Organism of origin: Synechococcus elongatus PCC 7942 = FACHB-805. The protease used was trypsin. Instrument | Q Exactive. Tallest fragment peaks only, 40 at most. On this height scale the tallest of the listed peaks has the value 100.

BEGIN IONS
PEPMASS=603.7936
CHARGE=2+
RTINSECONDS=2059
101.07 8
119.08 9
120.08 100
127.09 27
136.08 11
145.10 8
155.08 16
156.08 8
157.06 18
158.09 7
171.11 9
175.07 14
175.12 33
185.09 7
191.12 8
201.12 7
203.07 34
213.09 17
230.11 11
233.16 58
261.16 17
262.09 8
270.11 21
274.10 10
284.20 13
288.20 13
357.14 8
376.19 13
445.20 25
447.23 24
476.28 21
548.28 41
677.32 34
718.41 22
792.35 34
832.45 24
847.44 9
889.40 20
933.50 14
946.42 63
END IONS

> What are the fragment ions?
| m/z | ion |
|---|---|
| 175.12 | y1 |
| 376.19 | y3 |
| 447.23 | y4 |
| 548.28 | y5 |
| 677.32 | y6 |
| 792.35 | y7 |
| 889.40 | y8 |
| 445.20 | y8^2 |
| 946.42 | y9 |
| 261.16 | b2 |
| 158.09 | y1-NH3 |
| 233.16 | a2 |
| 127.09 | int(GP-CO) |
| 155.08 | int(GP) |
| 185.09 | int(PD-CO) |
| 213.09 | int(PD) |
| 270.11 | int(GPD) |
| 120.08 | immonium F |

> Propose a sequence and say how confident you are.
LFGPDETASNR
P(correct): 99%

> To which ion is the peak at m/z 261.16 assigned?
m/z 261.16, ion b2, the first 2 residues (LF), charge 1+.

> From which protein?
Probable phosphoketolase (Synpcc7942_2080, Q31LF9), residues 422 to 432.